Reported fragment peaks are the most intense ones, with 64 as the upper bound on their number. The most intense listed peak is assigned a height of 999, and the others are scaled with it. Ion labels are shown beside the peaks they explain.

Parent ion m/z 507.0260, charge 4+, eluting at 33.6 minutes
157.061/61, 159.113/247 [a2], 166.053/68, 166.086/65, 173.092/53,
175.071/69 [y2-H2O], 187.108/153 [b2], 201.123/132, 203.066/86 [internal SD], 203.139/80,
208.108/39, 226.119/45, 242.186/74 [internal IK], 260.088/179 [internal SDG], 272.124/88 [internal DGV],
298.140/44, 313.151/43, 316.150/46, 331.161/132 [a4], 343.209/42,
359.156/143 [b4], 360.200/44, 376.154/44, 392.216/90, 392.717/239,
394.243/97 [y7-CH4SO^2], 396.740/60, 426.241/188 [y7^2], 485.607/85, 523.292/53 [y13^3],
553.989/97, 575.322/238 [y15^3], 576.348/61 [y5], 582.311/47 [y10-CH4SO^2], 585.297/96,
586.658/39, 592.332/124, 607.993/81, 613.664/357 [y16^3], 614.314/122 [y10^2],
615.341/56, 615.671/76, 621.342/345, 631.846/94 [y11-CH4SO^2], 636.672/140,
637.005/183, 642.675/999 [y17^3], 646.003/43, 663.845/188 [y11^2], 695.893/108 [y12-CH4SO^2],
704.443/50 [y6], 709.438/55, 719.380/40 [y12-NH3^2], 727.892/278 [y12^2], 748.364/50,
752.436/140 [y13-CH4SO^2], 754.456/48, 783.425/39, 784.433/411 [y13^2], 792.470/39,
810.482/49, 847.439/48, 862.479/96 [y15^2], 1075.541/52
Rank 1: VSDGVIKVFNDM[+15.9949]KVRKSS
Assignment confidence: 0.99
Modified residues: oxidation on M12
Chemical formula: C87H149N25O28S
Precursor mass error: +1.2 ppm
Share of listed intensity explained: 62%
Bond coverage: 11 of 17
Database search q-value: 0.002
Source protein: Cofilin-1 (CFL1, P23528)
Residues: 7-24
Species: Homo sapiens
Order not shown by the fragments: F9-D11, V14-S18

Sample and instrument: Organism of origin: Homo sapiens. These peptides were analyzed without prior protease digestion. Fragmentation: HCD; instrument: Q Exactive.